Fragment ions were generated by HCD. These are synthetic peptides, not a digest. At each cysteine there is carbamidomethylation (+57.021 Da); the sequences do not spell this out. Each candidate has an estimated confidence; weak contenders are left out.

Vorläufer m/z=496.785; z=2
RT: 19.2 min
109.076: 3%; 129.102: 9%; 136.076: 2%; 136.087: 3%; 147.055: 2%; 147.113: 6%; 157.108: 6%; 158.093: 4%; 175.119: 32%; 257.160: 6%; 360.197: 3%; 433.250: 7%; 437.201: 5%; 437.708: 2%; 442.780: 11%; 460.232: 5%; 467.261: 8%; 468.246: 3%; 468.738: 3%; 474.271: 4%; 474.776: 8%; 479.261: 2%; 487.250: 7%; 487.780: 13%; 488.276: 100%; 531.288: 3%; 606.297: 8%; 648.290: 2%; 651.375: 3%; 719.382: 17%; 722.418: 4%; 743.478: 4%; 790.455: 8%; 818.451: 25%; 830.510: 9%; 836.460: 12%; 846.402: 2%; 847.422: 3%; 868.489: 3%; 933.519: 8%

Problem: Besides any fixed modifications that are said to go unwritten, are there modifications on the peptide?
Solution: No modifications to list.

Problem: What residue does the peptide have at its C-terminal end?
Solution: That is arginine (R).

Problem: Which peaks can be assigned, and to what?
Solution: precursor-NH3²⁺ 488.276 | y1 175.119 | b7 818.451 | b6 719.382 | precursor-H2O²⁺ 487.780 | y7 836.460 | a7 790.455 | b5 606.297 | y1-H2O 157.108 | y2-NH3 257.160 | y6 722.418 | y1-NH3 158.093 | y5 651.375 | b6²⁺ 360.197 | immonium Y 136.076

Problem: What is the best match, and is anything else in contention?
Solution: RNATYLVR
Estimated probability: 0.99
Other contenders: none

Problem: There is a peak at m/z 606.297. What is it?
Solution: m/z 606.297, ion b5, the first 5 residues (RNATY), charge 1+.

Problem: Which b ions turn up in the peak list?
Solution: b5, b6 and b7.

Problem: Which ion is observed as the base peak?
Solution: mz=488.276; ion=precursor-NH3²⁺; description=the whole peptide after loss of ammonia